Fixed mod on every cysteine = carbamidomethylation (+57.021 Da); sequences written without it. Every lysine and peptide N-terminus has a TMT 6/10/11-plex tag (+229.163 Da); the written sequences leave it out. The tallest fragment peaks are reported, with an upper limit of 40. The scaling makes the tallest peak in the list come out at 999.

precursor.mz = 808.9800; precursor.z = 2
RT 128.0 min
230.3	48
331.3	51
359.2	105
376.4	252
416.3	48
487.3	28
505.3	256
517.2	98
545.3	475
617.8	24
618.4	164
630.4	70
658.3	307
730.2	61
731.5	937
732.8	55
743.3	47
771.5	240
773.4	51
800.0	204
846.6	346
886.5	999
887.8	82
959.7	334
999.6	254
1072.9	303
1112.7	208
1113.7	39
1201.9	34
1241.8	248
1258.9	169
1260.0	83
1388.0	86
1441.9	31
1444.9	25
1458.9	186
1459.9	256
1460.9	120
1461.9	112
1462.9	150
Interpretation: EGEIIDLIEK (very strong, 99%)
Mods: only the fixed ones
Theoretical neutral mass: 1615.9438 Da
Precursor mass error: +1.0 ppm
Share of listed intensity explained: 82%
Order not fixed by the main ion series: none
Assignments:
331.3  a_1
359.2  b_1
376.4  y_1
416.3  b_2
487.3  y_2-H2O
505.3  y_2
517.2  a_3
545.3  b_3
618.4  y_3
630.4  a_4
658.3  b_4
731.5  y_4
771.5  b_5
800.0  precursor-H2O++
846.6  y_5
886.5  b_6
959.7  y_6
999.6  b_7
1072.9  y_7
1112.7  b_8
1113.7  b_8 iso1
1201.9  y_8
1241.8  b_9 or y_9-NH3
1258.9  y_9
1260.0  y_9 iso1

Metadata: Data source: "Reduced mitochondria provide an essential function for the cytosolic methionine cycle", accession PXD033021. Taxon: Paratrimastix pyriformis. Sample details: material: cells; tmt channels: differential centrifugation subcellular fractions (LOPIT). The protease here was trypsin. Mass spectrometer: Orbitrap Fusion. Fragmentation method: CID. MS2 resolution: low (0.5 m/z tolerance).